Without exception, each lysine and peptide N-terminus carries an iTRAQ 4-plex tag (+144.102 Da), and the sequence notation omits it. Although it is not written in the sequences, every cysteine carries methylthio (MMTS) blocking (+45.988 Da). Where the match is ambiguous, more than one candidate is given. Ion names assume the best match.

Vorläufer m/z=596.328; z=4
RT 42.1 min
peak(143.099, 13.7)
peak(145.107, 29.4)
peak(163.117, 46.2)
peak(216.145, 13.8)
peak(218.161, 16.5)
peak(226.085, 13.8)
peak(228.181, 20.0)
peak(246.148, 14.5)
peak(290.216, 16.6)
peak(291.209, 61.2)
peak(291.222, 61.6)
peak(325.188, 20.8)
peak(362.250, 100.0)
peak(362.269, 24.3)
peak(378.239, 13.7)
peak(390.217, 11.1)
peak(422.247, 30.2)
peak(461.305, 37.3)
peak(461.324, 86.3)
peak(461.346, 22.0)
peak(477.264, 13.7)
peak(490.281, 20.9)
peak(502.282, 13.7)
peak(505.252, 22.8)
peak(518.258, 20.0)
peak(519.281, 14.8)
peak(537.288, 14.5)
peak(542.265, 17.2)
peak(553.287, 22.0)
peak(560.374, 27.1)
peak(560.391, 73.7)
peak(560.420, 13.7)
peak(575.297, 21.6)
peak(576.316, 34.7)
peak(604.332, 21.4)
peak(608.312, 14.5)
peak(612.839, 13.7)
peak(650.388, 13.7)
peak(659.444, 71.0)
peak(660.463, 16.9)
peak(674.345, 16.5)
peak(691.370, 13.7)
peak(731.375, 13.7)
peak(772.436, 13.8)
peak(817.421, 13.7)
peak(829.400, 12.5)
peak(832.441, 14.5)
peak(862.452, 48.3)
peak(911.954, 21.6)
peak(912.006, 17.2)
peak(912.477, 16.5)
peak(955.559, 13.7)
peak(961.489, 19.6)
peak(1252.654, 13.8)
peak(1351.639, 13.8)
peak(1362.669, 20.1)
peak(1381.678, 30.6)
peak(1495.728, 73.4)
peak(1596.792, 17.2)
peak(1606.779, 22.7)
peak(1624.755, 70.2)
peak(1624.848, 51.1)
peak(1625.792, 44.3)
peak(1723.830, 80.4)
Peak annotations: y2 362.250, y3 461.324, y4 560.391, b3 390.217, b5 575.297, b8^2 553.287, b9 1252.654, b10 1381.678, b11 1495.728, b12 1624.755, b13 1723.830, b14^2 911.954, b15^2 961.489, b12-H2O 1606.779, a1 218.161
Best hit: TSGQGEKEFENEVVVVAK - high, 99%
Elemental formula: C96[13C]9H172N25[15N]3O34
Calculated mass: 2381.2804 Da
Bonds covered: 11 of 17
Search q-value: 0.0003
Measured neutral mass: 2381.283 Da

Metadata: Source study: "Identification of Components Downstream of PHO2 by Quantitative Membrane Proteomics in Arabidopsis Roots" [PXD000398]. This sample is of Arabidopsis thaliana origin. The sample: material: root; fraction: SCX fraction 48. For digestion, trypsin was used. Instrument | TripleTOF 5600.